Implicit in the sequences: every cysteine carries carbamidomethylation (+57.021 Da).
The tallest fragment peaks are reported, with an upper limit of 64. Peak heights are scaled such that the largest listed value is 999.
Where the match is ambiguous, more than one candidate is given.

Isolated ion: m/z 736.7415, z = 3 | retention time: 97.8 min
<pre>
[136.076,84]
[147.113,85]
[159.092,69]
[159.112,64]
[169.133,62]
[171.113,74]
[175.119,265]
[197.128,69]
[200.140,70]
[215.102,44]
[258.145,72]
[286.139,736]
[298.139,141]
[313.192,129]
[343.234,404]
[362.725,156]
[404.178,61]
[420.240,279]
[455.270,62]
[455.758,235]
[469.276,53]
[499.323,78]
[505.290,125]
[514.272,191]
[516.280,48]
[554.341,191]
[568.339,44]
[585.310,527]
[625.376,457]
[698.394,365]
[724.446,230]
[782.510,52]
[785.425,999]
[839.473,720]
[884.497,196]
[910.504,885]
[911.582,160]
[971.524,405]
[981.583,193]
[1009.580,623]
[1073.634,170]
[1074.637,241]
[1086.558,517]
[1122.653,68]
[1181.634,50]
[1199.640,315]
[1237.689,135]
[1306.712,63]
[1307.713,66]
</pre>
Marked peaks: y1 +R 175.119 | y4 +TTH 514.272 | y5 +A 585.310 | y6 +I 698.394 | y7 +S 785.425 | y8 +V 884.497 | y9 +S 971.524 | y10 +D 1086.558 | y11 +L 1199.640 | b4 455.270 | b5 +V 554.341 | b6 +A 625.376 | b6^2 313.192 | b7 +V 724.446 | b7^2 362.725 | b8 +D 839.473 | b8^2 420.240 | b9 +A 910.504 | b9^2 455.758 | b10 +V 1009.580 | b10^2 505.290 | b11 +L 1122.653 | b12 +D 1237.689 | y11-H2O 1181.634 | b13-H2O 1306.712 | a10 981.583 | internal VA 171.113 | internal VD 215.102 | internal AVD 286.139 | b13-H2O 13C 1307.713
Ranking:
1. RLANVAVDAVLDSVSIATTHR [almost certain, 99%]
Mods: none; Elemental formula: C94H162N30O31; Theoretical neutral mass: 2207.2022 Da; Precursor error: +0.2 ppm; Share of listed intensity explained: 82%; Bond coverage: 15 of 20; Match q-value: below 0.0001; Protein: Uncharacterized protein (KK1_018646, A0A151TAI6); Location: 71-91; Precursor neutral mass: 2207.203 Da; Order taken from the database: R1-N4, T18-H20

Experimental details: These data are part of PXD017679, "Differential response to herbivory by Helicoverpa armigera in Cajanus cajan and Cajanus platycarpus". The sample analysed here came from Cajanus cajan. Experimental condition: material: leaf. Proteins were proteolysed with trypsin. Acquired on Q Exactive HF.